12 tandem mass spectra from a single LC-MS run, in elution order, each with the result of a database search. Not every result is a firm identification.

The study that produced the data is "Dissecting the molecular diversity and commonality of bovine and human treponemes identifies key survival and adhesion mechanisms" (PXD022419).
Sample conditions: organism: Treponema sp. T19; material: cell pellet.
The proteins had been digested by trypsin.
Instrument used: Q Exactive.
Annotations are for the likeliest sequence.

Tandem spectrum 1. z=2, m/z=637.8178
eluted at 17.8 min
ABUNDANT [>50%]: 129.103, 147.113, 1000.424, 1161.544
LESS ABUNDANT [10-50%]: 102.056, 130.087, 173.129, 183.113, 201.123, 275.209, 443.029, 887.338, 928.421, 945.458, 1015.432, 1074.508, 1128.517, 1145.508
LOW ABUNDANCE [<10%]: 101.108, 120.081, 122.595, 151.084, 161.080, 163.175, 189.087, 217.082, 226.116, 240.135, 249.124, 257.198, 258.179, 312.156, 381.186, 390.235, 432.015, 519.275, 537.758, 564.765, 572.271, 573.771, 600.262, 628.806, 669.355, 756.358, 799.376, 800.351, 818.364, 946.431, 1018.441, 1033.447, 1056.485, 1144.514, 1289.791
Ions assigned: 101.108 (imm. K), 102.056 (imm. E), 120.081 (imm. F), 129.103 (y1-18), 130.087 (y1-17), 147.113 (y1), 173.129 (a2), 183.113 (b2-18), 189.087 (int(SE-28)), 201.123 (b2), 217.082 (int(SE)), 257.198 (y2-18), 258.179 (y2-17), 275.209 (y2), 312.156 (b3-18), 390.235 (y3), 519.275 (y4), 537.758 (y8^2+), 564.765 (b9^2+), 572.271 (y9-18^2+), 628.806 (prec-18^2+), 756.358 (b6), 945.458 (y7), 1000.424 (b8), 1056.485 (y8-18), 1074.508 (y8), 1128.517 (b9), 1144.514 (y9-17), 1161.544 (y9)
What it could be:
* LSEFEKEDKK with a sodium ion in place of a proton (+21.982 Da); the site is not settled	0.90

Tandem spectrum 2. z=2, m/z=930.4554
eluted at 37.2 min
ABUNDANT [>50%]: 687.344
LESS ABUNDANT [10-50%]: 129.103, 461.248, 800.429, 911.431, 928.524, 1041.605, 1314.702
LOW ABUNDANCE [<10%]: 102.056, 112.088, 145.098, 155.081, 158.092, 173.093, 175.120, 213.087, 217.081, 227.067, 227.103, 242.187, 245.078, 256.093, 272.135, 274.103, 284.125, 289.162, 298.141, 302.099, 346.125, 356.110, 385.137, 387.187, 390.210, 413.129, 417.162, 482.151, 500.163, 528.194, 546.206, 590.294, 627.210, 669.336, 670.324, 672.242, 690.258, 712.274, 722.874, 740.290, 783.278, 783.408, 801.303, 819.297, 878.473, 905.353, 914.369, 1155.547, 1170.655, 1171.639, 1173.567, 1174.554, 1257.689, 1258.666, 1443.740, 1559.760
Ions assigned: none
What it could be: no confident match

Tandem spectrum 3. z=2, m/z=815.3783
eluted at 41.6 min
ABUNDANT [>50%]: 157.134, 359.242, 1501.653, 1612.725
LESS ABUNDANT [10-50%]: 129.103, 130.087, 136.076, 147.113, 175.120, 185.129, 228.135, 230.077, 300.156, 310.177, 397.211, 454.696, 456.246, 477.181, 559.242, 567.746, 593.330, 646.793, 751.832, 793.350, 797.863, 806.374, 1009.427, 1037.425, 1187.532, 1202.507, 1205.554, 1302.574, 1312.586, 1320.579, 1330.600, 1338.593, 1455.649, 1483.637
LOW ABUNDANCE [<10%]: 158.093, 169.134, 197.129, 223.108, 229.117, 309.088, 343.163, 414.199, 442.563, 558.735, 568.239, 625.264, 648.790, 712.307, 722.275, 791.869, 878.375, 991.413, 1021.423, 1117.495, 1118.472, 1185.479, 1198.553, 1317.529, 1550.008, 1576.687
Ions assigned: 129.103 (y1-18), 130.087 (y1-17), 136.076 (imm. Y), 147.113 (y1), 157.134 (a2), 185.129 (b2), 300.156 (b3), 310.177 (y2), 343.163 (int(IDN)), 397.211 (y3), 414.199 (b4), 559.242 (y10^2+), 593.330 (y5), 806.374 (prec-18^2+), 1009.427 (a10), 1037.425 (b10), 1117.495 (y10), 1198.553 (y11-18), 1302.574 (b13-18), 1312.586 (y12-18), 1320.579 (b13), 1330.600 (y12), 1455.649 (a14), 1483.637 (b14)
What it could be:
* AIDNVGNVSEPVSYK with a calcium ion in place of two protons (+37.947 Da) (unlocalised)	0.90

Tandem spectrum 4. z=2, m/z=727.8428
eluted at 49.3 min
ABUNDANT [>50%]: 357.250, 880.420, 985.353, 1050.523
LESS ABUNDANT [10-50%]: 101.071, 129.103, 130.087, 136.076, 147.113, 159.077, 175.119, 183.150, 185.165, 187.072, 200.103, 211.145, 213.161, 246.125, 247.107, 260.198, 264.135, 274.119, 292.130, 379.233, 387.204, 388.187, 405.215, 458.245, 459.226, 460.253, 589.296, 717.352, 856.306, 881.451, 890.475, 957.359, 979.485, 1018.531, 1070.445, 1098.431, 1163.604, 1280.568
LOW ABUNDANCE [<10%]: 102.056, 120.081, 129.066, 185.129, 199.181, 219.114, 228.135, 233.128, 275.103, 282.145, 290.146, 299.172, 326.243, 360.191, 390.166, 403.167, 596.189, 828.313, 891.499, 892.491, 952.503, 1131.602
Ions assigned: 102.056 (imm. E), 129.103 (y1-18), 130.087 (y1-17), 136.076 (imm. Y), 147.113 (y1), 260.198 (y2), 357.250 (y3), 390.166 (int(PYE)), 596.189 (b7), 828.313 (a9), 856.306 (b9), 957.359 (a10), 985.353 (b10), 1070.445 (a11), 1098.431 (b11)
What it could be:
* GSGDDAAPYEIPLK with a sodium ion in place of a proton (+21.982 Da) (unlocalised)	0.40

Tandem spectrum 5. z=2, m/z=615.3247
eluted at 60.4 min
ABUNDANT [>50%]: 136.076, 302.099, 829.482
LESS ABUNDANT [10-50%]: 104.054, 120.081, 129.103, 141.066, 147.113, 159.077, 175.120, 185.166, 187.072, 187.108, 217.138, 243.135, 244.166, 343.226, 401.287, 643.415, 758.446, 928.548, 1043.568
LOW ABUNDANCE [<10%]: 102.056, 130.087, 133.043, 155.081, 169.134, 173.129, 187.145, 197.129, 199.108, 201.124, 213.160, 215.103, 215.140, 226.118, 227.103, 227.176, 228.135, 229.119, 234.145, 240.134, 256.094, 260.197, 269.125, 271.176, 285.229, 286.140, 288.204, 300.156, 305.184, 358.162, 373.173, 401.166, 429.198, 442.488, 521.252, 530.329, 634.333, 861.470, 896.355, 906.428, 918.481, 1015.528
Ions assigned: 102.056 (imm. E), 159.077 (a2), 175.120 (y1), 187.072 (b2), 187.108 (int(DV-28)), 201.124 (int(DI-28)), 215.103 (int(DV)), 215.140 (int(IE-28)), 227.176 (int(II)), 229.119 (int(DI)), 243.135 (int(IE)), 271.176 (y2-17), 286.140 (int(ADV)), 288.204 (y2), 300.156 (int(ADI)), 302.099 (b3), 358.162 (int(DIE)), 373.173 (a4), 401.166 (b4), 401.287 (y3), 429.198 (int(ADIE)), 530.329 (y4), 643.415 (y5), 758.446 (y6), 829.482 (y7), 928.548 (y8), 1043.568 (y9)
What it could be:
* N[+0.9840]ADVADIEIIR	0.98
Modified residues: deamidation on N1

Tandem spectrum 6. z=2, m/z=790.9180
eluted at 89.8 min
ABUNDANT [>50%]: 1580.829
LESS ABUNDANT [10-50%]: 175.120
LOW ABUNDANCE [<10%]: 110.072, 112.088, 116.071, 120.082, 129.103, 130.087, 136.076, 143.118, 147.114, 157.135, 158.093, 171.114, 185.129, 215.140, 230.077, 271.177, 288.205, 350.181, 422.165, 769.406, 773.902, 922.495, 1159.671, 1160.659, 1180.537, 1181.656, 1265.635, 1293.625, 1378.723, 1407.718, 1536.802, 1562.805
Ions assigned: 112.088 (imm. R-17), 143.118 (a2), 158.093 (y1-17), 171.114 (b2), 175.120 (y1), 271.177 (y2-17), 288.205 (y2), 422.165 (b4), 1159.671 (y10), 1180.537 (b11), 1265.635 (a12), 1293.625 (b12), 1580.829 (prec)
What it could be:
* GINDLETLTNSLLR plus a sodium ion in place of a proton (+21.982 Da), site not determined	0.40

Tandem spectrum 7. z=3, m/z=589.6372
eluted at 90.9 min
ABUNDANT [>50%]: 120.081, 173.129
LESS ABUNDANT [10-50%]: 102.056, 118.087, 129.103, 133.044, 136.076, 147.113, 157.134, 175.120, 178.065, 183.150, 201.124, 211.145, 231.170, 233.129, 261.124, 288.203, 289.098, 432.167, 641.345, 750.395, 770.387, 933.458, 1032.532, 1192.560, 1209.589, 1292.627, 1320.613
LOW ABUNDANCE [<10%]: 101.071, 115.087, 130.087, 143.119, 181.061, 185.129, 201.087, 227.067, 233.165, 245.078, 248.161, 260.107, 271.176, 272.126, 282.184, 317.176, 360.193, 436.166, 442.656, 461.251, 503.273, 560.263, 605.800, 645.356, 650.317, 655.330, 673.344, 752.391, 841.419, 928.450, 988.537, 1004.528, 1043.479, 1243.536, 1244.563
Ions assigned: 102.056 (imm. E), 136.076 (imm. Y), 173.129 (a2), 175.120 (y1), 201.124 (b2), 271.176 (y2-17), 288.203 (y2), 461.251 (y3-17), 641.345 (y4), 770.387 (y5), 841.419 (y6), 928.450 (y7), 1043.479 (y8), 1243.536 (y10)
What it could be:
* SLLPLAEDSAEYW[+3.9949]LR	0.90
Modified residues: oxidation to kynurenine on W13

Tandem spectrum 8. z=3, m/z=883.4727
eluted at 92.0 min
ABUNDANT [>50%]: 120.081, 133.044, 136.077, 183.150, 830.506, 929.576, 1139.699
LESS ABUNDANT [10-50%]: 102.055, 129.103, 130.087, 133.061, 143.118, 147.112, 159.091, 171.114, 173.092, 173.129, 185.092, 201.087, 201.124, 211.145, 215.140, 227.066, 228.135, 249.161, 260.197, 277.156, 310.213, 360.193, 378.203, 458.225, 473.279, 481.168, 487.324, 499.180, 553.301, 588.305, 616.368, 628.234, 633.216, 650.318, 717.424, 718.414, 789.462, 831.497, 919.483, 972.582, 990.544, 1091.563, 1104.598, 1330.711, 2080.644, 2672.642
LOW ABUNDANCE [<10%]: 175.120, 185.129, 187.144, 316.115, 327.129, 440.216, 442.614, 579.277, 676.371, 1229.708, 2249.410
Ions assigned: 102.055 (imm. E), 129.103 (y1-18), 130.087 (y1-17), 133.044 (imm. C(cam)), 136.077 (imm. Y), 147.112 (y1), 187.144 (y3^2+), 228.135 (int(GGL)), 249.161 (a2), 260.197 (y2), 277.156 (b2), 310.213 (int(PIV)), 316.115 (int(AED)), 360.193 (b3-18), 378.203 (b3), 473.279 (b4-18), 487.324 (y5), 616.368 (y6), 717.424 (y7), 830.506 (y8), 929.576 (y9), 1104.598 (b10), 1139.699 (y11)
What it could be:
* LYTLLDNSIAEDC[+57.0215]PIVLTEGGLIK with an M+1 precursor	0.98
Modified residues: carbamidomethylation on C13

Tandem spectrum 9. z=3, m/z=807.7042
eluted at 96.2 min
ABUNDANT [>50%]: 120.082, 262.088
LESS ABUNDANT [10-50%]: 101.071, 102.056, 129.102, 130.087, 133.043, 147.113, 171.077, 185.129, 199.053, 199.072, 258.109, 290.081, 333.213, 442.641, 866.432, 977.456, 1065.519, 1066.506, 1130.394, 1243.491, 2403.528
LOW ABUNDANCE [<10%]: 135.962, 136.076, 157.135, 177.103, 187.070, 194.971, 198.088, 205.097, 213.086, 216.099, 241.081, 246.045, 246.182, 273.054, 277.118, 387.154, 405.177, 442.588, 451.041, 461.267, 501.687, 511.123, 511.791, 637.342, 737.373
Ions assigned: 101.071 (imm. Q), 102.056 (imm. E), 120.082 (imm. F), 129.102 (y1-18), 130.087 (y1-17), 133.043 (a1), 147.113 (y1), 157.135 (int(LA-28)), 177.103 (int(GF-28)), 185.129 (int(LA)), 187.070 (int(DA)), 198.088 (int(QS-18)), 205.097 (int(GF)), 216.099 (int(QS)), 246.182 (y2), 258.109 (int(QE)), 262.088 (a2), 277.118 (int(FE)), 290.081 (b2), 333.213 (y3), 405.177 (int(QEF)), 461.267 (y4), 637.342 (y11-18^2+), 737.373 (y6), 866.432 (y7), 977.456 (y8-17), 1065.519 (y9), 1066.506 (y19^2+), 1130.394 (b10), 1243.491 (b11)
What it could be:
* C[+57.0215]EEDAAVGFELLAQEFEQSVK with a sodium ion in place of a proton (+21.982 Da); the site is not settled	0.90

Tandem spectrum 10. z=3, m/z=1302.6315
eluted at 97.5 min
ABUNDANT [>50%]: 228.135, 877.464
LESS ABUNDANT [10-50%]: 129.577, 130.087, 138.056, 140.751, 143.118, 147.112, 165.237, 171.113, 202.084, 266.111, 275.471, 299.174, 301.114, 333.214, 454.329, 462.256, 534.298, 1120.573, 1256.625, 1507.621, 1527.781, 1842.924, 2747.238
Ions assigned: 130.087 (y1-17), 143.118 (a2), 147.112 (y1), 171.113 (b2), 202.084 (int(NS)), 228.135 (b3), 299.174 (b4), 301.114 (int(GNE)), 333.214 (y3), 462.256 (y4), 877.464 (y8)
What it could be:
* AVGANSGSM[+15.9949]EEIGNELASNMVETASAIHQISTNIESVK with an M+1 precursor	0.30
* AVGANSGSMEEIGNELASNM[+15.9949]VETASAIHQISTNIESVK with an M+1 precursor	0.30

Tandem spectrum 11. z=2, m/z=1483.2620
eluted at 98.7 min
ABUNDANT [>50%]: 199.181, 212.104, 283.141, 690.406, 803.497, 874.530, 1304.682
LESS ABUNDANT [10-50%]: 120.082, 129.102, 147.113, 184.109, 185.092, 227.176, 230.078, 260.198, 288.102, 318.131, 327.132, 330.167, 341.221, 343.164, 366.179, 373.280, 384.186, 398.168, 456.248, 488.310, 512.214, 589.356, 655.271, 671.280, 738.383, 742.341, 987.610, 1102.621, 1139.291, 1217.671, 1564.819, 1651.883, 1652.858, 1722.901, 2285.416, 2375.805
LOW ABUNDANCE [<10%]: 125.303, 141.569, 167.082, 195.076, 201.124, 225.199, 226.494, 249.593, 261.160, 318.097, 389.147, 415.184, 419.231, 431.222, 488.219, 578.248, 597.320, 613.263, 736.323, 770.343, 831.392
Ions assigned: 120.082 (imm. F), 129.102 (y1-18), 147.113 (y1), 184.109 (int(PN-28)), 199.181 (a2), 201.124 (int(IS)), 212.104 (int(PN)), 227.176 (b2), 230.078 (int(ND)), 260.198 (y2), 261.160 (int(FI)), 283.141 (int(PNA)), 318.097 (int(SDD)), 318.131 (int(TTD)), 327.132 (int(NDP)), 330.167 (int(TDL)), 341.221 (b3), 343.164 (int(IND)), 373.280 (y3), 384.186 (int(PNAT)), 398.168 (int(DPNA)), 415.184 (int(DDIA)), 419.231 (int(IASF)), 456.248 (b4), 488.310 (y4), 589.356 (y5), 690.406 (y6), 738.383 (b7), 803.497 (y7), 874.530 (y8), 987.610 (y9), 1102.621 (y10), 1217.671 (y11), 1304.682 (y12), 1651.883 (y15), 1722.901 (y16)
What it could be:
* LINDPNATMGTIASFISDDIALTTDLLK with an M+2 precursor	0.65
* LINDPN[+0.9840]ATMGTIASFISDDIALTTDLLK with an M+1 precursor	0.25

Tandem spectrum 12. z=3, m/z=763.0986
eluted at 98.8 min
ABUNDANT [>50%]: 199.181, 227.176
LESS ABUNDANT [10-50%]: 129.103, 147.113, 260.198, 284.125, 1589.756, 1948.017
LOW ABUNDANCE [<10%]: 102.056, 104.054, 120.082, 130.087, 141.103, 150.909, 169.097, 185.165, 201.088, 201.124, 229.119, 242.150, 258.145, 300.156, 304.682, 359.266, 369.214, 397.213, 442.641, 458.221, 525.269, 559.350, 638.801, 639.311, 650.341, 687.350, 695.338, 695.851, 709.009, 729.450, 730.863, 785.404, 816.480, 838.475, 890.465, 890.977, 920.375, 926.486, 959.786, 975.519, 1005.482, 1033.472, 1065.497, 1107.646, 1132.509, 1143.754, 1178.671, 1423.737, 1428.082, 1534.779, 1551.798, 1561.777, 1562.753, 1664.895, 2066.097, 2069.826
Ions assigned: none
What it could be: not identified